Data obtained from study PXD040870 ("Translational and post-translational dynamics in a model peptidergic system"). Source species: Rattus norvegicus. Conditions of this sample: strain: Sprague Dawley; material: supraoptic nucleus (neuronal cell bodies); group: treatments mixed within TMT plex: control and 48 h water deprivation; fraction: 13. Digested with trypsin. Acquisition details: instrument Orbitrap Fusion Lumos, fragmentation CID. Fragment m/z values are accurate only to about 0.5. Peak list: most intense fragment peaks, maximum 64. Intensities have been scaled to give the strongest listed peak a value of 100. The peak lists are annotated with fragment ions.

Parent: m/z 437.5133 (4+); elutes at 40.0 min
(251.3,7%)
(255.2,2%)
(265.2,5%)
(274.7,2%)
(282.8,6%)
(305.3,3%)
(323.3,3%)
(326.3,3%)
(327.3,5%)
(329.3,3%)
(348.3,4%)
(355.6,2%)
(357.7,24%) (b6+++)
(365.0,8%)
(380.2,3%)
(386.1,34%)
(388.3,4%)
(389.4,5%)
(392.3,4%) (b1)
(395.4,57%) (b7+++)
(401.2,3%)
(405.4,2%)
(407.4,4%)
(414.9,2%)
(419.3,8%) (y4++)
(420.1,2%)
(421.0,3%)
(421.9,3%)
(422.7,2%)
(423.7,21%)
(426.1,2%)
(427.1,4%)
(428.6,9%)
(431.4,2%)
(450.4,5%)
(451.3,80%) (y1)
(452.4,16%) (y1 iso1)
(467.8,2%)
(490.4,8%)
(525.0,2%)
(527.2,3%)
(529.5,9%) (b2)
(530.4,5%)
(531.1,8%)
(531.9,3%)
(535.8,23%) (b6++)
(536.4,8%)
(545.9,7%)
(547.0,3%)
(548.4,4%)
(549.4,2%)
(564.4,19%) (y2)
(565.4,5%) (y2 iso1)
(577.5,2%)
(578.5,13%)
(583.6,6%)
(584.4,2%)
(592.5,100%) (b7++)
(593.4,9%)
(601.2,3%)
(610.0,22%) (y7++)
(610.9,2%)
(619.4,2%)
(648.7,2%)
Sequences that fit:
1. (+304.21)-SHQRPC(+57.02)LLK(+304.21) - near certain, 99%
Modifications: a TMTpro tag on the N-terminus, carbamidomethylation on C6 and a TMTpro tag on K9; Chemical formula: C64[13C]14H133N19[15N]4O19S; Calculated monoisotopic mass: 1746.0220 Da; Precursor error: +1.2 ppm; Backbone bonds with an ion: 6 of 8; Taxon: Rattus norvegicus; Neutral mass: 1746.024 Da; Order taken from the database: Q3-P5